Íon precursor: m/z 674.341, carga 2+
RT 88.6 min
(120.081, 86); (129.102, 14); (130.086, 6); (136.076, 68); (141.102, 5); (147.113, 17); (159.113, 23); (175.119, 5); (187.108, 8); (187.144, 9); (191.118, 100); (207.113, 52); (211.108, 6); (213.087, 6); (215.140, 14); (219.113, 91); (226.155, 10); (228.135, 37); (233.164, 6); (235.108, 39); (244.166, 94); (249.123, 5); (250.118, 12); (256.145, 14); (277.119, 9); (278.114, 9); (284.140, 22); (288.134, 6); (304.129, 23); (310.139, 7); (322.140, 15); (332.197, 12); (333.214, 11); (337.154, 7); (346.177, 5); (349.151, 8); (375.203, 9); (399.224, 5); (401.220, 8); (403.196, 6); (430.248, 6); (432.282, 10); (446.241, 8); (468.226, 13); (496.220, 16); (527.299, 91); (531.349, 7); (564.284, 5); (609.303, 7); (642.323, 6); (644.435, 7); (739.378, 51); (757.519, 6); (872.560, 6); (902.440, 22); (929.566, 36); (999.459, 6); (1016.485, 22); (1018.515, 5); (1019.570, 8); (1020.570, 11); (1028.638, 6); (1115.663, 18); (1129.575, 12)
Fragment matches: y1 (147.113) | y2 (244.166) | y3 (430.248) | y4 (527.299) | y5 (642.323) | y6 (739.378) | y7 (902.440) | y8 (1016.485) | y9 (1129.575) | b2 (219.113) | b3 (332.197) | b4 (446.241) | b5 (609.303) | y1-H2O (129.102) | y1-NH3 (130.086) | y2-H2O (226.155) | y8-NH3 (999.459) | a2 (191.118) | int(PD) (213.087) | int(LN) (228.135) | int(NY-CO) (250.118) | int(PW-CO) (256.145) | int(NY) (278.114) | int(PW) (284.140) | int(PDP) (310.139) | int(FLN) (375.203) | int(PDPW) (496.220) | Imm-F (120.081) | Imm-Y (136.076)
Possible sequences:
  AFLNYPDPWPK	99%
Modifications: none
Chemical formula: C67H90N14O16
Theoretical neutral mass: 1346.6659 Da
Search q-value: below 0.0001
Source protein: tRNA (guanine-N(7)-)-methyltransferase (trmB, A1B475)
Measured neutral mass: 1346.667 Da

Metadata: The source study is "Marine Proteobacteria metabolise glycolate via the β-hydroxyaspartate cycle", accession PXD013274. The sample was obtained from Paracoccus denitrificans PD1222. Sample conditions: strain: PD1222; material: cells; time: mid-exponential phase; extract: SDS lysate, tryptic peptides (SP3). Enzymatic digestion was performed using trypsin. The peptides were measured on Q Exactive.